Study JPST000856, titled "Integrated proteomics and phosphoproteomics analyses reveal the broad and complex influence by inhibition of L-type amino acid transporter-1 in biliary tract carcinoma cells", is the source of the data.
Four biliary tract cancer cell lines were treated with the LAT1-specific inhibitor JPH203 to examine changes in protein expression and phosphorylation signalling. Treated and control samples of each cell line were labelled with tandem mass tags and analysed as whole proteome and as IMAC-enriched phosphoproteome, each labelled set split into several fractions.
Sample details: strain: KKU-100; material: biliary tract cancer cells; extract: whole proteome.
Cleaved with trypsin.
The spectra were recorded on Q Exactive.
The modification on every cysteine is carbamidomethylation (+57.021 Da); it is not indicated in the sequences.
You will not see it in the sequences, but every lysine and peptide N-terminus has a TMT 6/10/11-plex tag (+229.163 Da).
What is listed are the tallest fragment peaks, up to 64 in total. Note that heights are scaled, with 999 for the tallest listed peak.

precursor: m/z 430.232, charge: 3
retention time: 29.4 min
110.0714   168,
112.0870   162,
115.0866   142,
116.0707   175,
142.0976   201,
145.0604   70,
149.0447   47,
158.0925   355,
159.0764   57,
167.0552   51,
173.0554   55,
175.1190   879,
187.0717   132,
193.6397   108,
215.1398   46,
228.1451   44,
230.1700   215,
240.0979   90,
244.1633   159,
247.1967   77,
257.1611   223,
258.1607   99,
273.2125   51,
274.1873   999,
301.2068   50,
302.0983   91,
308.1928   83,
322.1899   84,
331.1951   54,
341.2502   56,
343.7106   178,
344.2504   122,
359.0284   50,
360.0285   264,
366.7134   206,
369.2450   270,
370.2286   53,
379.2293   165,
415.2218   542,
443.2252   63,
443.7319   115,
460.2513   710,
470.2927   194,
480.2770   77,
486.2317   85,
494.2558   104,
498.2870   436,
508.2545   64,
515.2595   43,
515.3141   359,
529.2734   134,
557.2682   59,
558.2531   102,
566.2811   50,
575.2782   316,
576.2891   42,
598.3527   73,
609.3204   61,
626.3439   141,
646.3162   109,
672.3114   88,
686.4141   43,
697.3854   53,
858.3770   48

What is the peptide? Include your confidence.
#1 REQAN(deam)GEVR (confidence 99%)

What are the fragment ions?
112.0870 -> imm. R-NH3, 145.0604 -> int. N(deam)G-CO, 158.0925 -> y1-NH3, 159.0764 -> int. AN(deam)-CO, 173.0554 -> int. N(deam)G, 175.1190 -> y1, 187.0717 -> int. AN(deam), 193.6397 -> b1++, 230.1700 -> intact tag, 257.1611 -> y2-NH3, 258.1607 -> b2++, 274.1873 -> y2, 302.0983 -> int. N(deam)GE, 322.1899 -> b3++, 415.2218 -> b5++, 443.2252 -> y4-NH3, 443.7319 -> b6++, 460.2513 -> y4, 498.2870 -> b2-NH3, 508.2545 -> b7++, 515.3141 -> b2, 557.2682 -> y5-H2O, 558.2531 -> y5-NH3, 575.2782 -> y5, 626.3439 -> b3-NH3, 646.3162 -> y6, 697.3854 -> b4-NH3

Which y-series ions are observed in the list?
y1, y2, y4, y5 and y6.